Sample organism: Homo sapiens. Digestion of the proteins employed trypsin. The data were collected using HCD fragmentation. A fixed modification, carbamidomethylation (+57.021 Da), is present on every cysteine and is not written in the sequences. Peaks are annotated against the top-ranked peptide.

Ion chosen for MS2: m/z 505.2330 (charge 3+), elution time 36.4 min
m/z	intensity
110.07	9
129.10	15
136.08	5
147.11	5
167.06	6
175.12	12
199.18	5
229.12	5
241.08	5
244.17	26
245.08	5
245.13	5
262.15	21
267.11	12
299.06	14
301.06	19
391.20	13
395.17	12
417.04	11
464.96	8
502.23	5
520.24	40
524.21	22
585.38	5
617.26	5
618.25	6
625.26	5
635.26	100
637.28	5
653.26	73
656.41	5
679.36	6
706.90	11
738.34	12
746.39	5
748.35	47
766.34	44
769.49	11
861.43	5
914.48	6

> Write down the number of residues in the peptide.
It has 13 residues.

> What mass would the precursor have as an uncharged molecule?
The calculation (m/z − 1.00728) × 3 returns 1512.677 Da.

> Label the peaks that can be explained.
y(1) = 175.12, y(2) = 262.15, y(3) = 391.20, y(4) = 520.24, y(5) = 635.26, y(6) = 748.35, y(7) = 861.43, b(2) = 267.11, b(4) = 395.17, b(5) = 524.21, b(6) = 653.26, b(7) = 766.34, y(2)-NH3 = 245.13, y(4)-H2O = 502.23, y(5)-H2O = 617.26, a(6) = 625.26, a(7) = 738.34, LD internal = 229.12, DE internal = 245.08, immonium H = 110.07

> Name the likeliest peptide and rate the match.
- HQ(+0.98)GAEELLDEESR - almost certain, 99%

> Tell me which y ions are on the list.
y1, y2, y3, y4, y5, y6 and y7.